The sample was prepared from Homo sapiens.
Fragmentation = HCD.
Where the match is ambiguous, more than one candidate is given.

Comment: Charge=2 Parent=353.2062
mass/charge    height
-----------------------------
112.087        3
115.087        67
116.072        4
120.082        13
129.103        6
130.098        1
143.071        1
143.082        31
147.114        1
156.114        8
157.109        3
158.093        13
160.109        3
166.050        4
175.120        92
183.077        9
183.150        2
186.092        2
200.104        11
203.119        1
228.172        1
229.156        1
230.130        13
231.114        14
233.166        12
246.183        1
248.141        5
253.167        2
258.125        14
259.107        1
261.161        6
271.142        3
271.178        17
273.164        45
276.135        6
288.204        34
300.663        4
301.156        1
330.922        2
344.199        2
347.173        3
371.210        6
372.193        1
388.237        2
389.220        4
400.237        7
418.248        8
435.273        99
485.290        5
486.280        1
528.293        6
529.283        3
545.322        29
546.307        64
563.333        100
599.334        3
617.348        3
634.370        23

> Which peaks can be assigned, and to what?
112.087 imm(R-NH3)
115.087 a2
120.082 imm(F)
143.082 b2
157.109 y1-H2O
158.093 y1-NH3
175.120 y1
200.104 int(AQ)
233.166 int(FL-CO)
248.141 int(QF-CO)
261.161 int(FL)
271.142 b3
271.178 y2-NH3
276.135 int(QF)
288.204 y2
344.199 prec-H2O++
347.173 int(AQF)
389.220 int(QFL)
418.248 y3-NH3
435.273 y3
545.322 y4-H2O
546.307 y4-NH3
563.333 y4
617.348 y5-NH3
634.370 y5

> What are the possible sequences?
AAQFLR, 99%

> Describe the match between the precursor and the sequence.
With a calculated m/z of 353.2058, the error comes to +1.3 ppm.

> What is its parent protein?
DNA-directed RNA polymerase II subunit RPB2 (POLR2B, P30876), residues 1099 to 1104; number of other genes with the same peptide: 2.

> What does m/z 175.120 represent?
The peak at m/z 175.120 is assigned to y1, which represents the last residue (R), charge 1+.